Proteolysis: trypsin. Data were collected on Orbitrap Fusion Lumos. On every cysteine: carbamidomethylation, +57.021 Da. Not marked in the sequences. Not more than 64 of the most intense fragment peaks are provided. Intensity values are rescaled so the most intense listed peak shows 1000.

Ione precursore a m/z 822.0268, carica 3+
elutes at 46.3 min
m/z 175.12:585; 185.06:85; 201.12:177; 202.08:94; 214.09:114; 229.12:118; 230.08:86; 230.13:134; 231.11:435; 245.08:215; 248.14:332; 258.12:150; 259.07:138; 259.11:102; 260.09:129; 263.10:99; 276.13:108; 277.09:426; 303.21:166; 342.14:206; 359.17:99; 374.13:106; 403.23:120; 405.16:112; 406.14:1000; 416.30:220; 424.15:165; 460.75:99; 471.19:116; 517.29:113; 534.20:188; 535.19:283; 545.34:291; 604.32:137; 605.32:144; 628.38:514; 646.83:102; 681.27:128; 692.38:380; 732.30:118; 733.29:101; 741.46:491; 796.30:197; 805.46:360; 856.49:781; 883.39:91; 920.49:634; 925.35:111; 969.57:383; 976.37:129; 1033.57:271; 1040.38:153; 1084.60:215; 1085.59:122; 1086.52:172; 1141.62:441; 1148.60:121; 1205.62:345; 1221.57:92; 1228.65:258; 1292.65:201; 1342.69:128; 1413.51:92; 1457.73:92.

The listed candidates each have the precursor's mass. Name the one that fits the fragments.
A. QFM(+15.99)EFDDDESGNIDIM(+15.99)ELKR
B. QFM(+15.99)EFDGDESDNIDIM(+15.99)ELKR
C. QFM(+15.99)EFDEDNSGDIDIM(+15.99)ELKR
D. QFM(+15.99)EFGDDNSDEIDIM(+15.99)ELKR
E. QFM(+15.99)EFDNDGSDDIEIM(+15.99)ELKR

Selected: C, QFM(+15.99)EFDEDNSGDIDIM(+15.99)ELKR. Count the b and y ions that match: 13 for A, 13 for B, 17 for C, 13 for D and 9 for E.

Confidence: 99%
Fragment annotation: 175.12 = y1, 201.12 = int DI-CO, 202.08 = int NS, 229.12 = int DI, 230.08 = int DN, 245.08 = int DE, 248.14 = a2, 258.12 = b2-H2O, 259.07 = int M(+15.99)E-H2O, 259.11 = b2-NH3, 260.09 = int SGD, 263.10 = int FD, 276.13 = b2, 277.09 = int M(+15.99)E, 303.21 = y2, 359.17 = b3-CH4SO, 374.13 = int DNSG, 403.23 = y6^2, 405.16 = b3-H2O, 406.14 = b3-NH3, 416.30 = y3, 424.15 = int FM(+15.99)E, 460.75 = y7^2, 517.29 = y8^2, 534.20 = b4-H2O, 535.19 = b4-NH3, 545.34 = y4, 628.38 = y5-CH4SO, 646.83 = y11^2, 681.27 = b5-H2O, 692.38 = y5, 741.46 = y6-CH4SO, 796.30 = b6-H2O, 805.46 = y6, 856.49 = y7-CH4SO, 883.39 = y15^2, 920.49 = y7, 969.57 = y8-CH4SO, 1033.57 = y8, 1084.60 = y9-CH4SO, 1141.62 = y10-CH4SO, 1148.60 = y9, 1205.62 = y10, 1228.65 = y11-CH4SO, 1292.65 = y11, 1342.69 = y12-CH4SO, 1457.73 = y13-CH4SO